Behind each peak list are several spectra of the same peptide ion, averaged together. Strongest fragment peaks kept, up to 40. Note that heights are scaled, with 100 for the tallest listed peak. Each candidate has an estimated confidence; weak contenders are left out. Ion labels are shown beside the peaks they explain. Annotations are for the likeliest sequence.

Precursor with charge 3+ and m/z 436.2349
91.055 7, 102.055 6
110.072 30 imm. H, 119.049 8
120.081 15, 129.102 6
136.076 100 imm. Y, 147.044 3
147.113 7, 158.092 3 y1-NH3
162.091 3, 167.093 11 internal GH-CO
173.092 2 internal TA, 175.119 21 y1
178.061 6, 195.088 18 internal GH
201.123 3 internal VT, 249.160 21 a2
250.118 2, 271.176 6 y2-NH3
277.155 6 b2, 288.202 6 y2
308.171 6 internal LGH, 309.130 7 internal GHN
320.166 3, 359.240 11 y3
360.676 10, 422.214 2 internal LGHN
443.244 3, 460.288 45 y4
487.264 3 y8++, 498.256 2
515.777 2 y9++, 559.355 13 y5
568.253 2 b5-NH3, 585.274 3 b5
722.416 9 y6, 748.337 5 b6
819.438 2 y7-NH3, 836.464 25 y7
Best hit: YLGHNYVTAIR (confident)
Formula: C60H91N17O16
Intensity explained: 82%
Species: Mus musculus
Stretches of unproven order: Y1-L2

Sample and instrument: The biological source of the sample is Mus musculus. The method of fragmentation was HCD.